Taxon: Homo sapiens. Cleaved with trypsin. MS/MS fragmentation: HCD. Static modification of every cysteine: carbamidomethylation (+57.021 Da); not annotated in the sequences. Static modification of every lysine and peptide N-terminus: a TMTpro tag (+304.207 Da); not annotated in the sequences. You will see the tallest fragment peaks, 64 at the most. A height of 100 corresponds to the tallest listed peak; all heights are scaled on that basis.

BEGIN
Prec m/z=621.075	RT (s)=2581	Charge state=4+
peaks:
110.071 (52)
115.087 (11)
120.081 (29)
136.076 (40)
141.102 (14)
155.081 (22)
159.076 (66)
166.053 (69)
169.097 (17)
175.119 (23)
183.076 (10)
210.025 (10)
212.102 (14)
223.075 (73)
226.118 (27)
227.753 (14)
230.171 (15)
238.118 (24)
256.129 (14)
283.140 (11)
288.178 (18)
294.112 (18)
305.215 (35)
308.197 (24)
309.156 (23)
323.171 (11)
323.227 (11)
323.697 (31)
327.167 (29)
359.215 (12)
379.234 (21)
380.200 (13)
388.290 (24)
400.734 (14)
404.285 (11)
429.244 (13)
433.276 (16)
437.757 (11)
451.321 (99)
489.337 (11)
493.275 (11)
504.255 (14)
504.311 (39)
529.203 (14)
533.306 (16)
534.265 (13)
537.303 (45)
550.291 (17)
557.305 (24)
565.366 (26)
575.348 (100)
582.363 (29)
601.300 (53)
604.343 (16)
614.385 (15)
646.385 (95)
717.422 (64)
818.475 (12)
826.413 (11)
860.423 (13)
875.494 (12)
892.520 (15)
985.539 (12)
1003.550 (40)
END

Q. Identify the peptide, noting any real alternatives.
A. GAAAAATGQPGTAPAGTPGAPPLAGM[+15.9949]
Reliability: 0.99
Competing matches: none found

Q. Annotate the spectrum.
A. 166.053 y1, 223.075 y2, 294.112 y3, 601.300 y6, 826.413 y9, 433.276 b2, 504.311 b3, 575.348 b4, 646.385 b5, 717.422 b6, 818.475 b7, 875.494 b8, 1003.550 b9, 159.076 y2-CH4SO, 537.303 y6-CH4SO, 985.539 b9-H2O, 226.118 int(PAG), 238.118 int(PGT-H2O), 256.129 int(PGT), 283.140 int(GQP), 308.197 int(PPL), 323.171 int(PGAP), 327.167 int(PGTA), 379.234 int(APPL), 533.306 int(PGAPPL), 305.215 cleaved tag

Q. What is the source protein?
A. Transcription intermediary factor 1-beta (TRIM28, Q13263), residues 525 to 550.

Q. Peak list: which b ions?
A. b2, b3, b4, b5, b6, b7, b8 and b9.

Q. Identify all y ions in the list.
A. y1, y2, y3, y6 and y9.

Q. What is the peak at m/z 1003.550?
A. Identity of m/z 1003.550: b9 - the first 9 residues (GAAAAATGQ), charge 1+.